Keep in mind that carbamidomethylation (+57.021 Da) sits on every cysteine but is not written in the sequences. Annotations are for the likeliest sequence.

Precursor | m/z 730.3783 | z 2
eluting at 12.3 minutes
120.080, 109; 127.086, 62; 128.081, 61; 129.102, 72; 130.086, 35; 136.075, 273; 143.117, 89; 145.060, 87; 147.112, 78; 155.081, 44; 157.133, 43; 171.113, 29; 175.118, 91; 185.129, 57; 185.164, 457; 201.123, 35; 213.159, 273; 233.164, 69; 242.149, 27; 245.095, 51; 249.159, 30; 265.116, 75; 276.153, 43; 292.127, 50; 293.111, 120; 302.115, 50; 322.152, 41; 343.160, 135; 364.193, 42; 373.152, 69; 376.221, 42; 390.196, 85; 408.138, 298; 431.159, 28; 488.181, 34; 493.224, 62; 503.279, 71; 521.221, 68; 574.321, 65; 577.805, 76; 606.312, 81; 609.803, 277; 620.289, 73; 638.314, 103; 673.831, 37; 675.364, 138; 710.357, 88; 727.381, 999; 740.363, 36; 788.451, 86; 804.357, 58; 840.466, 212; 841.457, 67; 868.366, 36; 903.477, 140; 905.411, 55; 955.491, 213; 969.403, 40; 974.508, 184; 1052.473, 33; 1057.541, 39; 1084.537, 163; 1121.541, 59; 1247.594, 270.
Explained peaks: y_1+ (175.118), y_6+ (727.381), y_6++ (364.193), y_7+ (840.466), y_8+ (955.491), y_9+ (1084.537), y_10+ (1247.594), b_2+ (213.159), b_3+ (376.221), b_5+ (620.289), y_6-NH3+ (710.357), a_2+ (185.164), YE-CO internal (265.116), YE internal (293.111), YED internal (408.138), IYED internal (521.221), Y immonium (136.075)
Rank 1: VIYEDIPNNNIR, 0.99
Modified residues: none
Chemical formula: C64H102N18O21
Calculated monoisotopic mass: 1458.7467 Da
Mass error: -3.2 ppm
Share of listed intensity explained: 54%
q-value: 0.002
Protein: Pyruvate dehydrogenase complex subunit homolog DDB_G0271564, mitochondrial (pdhX, Q86AD5)
Residues: 127-138
Stretches of unproven order: V1-I2, P7-I11

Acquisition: The study's record names Dictyostelium discoideum and Salmonella enterica subsp. enterica serovar Typhimurium str. 14028S. Vacuole-enriched fractions run on NuPAGE 4-12% gel, each lane cut into 10 slices, reduced, alkylated, in-gel trypsin digestion, C18 desalting; nano-LC (EASY-nLC 1000, 15 cm C18, 30 min gradient) on Q Exactive Plus, DDA top-10 HCD. Experimental condition: fraction: gel slice 6. Proteins were digested with trypsin. Precursor fragmentation: HCD.